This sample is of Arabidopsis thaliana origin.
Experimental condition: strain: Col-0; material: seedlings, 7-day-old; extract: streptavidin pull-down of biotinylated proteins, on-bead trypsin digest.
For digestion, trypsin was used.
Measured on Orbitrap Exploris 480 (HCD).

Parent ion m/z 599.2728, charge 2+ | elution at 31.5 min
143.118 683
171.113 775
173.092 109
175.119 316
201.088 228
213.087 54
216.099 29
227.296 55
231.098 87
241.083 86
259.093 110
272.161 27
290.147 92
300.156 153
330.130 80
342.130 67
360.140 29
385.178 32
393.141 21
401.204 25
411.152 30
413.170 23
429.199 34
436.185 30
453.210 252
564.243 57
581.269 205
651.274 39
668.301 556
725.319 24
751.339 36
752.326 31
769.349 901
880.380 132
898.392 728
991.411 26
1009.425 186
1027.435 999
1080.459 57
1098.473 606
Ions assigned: a2 143.12 | b2 171.11 | int. AE-CO 173.09 | y1 175.12 | int. AE 201.09 | int. ET-H2O 213.09 | int. SQ 216.10 | int. ET 231.10 | int. EE-H2O 241.08 | int. EE 259.09 | a3 272.16 | y2 290.15 | b3 300.16 | int. AEE 330.13 | int. EET-H2O 342.13 | int. EET 360.14 | y6++ 385.18 | a4 401.20 | b4 429.20 | y3-NH3 436.19 | y3 453.21 | y4-NH3 564.24 | y4 581.27 | y5-NH3 651.27 | y5 668.30 | y6-H2O 751.34 | y6-NH3 752.33 | y6 769.35 | y7-H2O 880.38 | y7 898.39 | y8-H2O 1009.43 | y8 1027.44 | y9-H2O 1080.46 | y9 1098.47
Proposed peptide: VAEETSQYDR
Reliability: 99%
Alternative assignments: none close
Modified residues: none; Theoretical neutral mass: 1196.5309 Da; Share of listed intensity explained: 98%; Protein: Sorting nexin 2A (SNX2A, Q8L5Z7); Position in protein: 573-582; Taxon: Arabidopsis thaliana; Observed mass: 1196.531 Da